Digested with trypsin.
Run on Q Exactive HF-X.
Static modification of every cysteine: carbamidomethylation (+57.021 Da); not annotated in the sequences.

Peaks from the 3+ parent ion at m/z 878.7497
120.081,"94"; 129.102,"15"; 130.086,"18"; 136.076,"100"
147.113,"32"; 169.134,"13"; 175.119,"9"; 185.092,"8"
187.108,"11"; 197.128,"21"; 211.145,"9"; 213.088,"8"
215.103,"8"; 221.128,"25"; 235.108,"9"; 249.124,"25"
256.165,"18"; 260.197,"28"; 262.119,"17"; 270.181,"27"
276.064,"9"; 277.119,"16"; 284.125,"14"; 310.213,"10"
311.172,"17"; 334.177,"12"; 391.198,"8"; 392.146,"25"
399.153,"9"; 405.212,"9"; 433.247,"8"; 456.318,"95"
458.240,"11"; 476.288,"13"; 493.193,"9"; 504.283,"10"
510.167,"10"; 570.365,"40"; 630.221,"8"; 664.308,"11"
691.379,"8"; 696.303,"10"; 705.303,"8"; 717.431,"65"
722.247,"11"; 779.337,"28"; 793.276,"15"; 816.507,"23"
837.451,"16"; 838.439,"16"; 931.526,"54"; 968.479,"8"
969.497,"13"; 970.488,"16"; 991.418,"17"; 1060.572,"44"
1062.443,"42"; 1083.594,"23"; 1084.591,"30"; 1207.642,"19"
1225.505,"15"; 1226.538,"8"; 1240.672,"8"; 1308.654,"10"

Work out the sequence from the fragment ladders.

Since the precursor at m/z 878.7497 has charge 3+, its neutral mass is 2633.227 Da.

For the y series, read from the C-terminus and start from water plus a proton (19.018):
y1 147.113: +128.095 = K
y2 260.197: +113.084 = L/I
y4 456.318: +196.121 = maybe P + V; order not shown
y5 570.365: +114.047 = N
y6 717.431: +147.066 = F
y7 816.507: +99.076 = V
y8 931.526: +115.019 = D
y9 1060.572: +129.046 = E
y10 1207.642: +147.070 = F
Gap between the last y ion and the whole peptide (MH+): 1426.59 = residues left unassigned

Here is the b series, read from the N-terminus and starting from a proton (1.007):
b(n) 270.181: +269.174 = maybe L/I + R; order not shown
b(n) 433.247: +163.066 = Y
b(n) 504.283: +71.036 = A
b(n) 664.308: +160.025 = C(+57.02)
b(n) 779.337: +115.029 = D
b(n) 991.418: +212.081 = maybe D + P; order not shown
b(n) 1062.443: +71.025 = A
b(n) 1225.505: +163.062 = Y

Across the two ladders, b 1225.505 to the complement of y 1207.642: 202.09 = maybe A + M, or T + T; order not shown

Partial sequence: (269.174 Da)YACD(212.081 Da)AY(202.09 Da)FEDVFN(196.121 Da)LK. L stands for leucine or isoleucine, which have the same mass.

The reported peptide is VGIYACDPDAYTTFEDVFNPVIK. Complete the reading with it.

VGI accounts for the 269.174 gap (calc. 269.174).
PD accounts for the 212.081 gap (calc. 212.080).
TT accounts for the 202.09 gap (calc. 202.095).
PV accounts for the 196.121 gap (calc. 196.121).
Whole peptide: calculated 2633.236 Da, measured 2633.227.

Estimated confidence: 99%
Ions assigned:
- y1, 147.113
- y2, 260.197
- y4, 456.318
- y5, 570.365
- y6, 717.431
- y7, 816.507
- y8, 931.526
- y9, 1060.572
- y10, 1207.642
- b3, 270.181
- b4, 433.247
- b5, 504.283
- b6, 664.308
- b7, 779.337
- b9, 991.418
- b10, 1062.443
- b11, 1225.505
- y1-NH3, 130.086
- a2, 129.102
- a5, 476.288
- PV-CO internal, 169.134
- DP-CO internal, 185.092
- DV-CO internal, 187.108
- PV internal, 197.128
- DP internal, 213.088
- DV internal, 215.103
- TF-CO internal, 221.128
- YA internal, 235.108
- TF internal, 249.124
- FN internal, 262.119
- CD internal, 276.064
- FE internal, 277.119
- PDA internal, 284.125
- PVI internal, 310.213
- NPV internal, 311.172
- GIY internal, 334.177
- FED internal, 392.146
- DPDA internal, 399.153
- GIYA internal, 405.212
- VFNP internal, 458.240
- TFED internal, 493.193
- YACD internal, 510.167
- immonium F, 120.081
- immonium Y, 136.076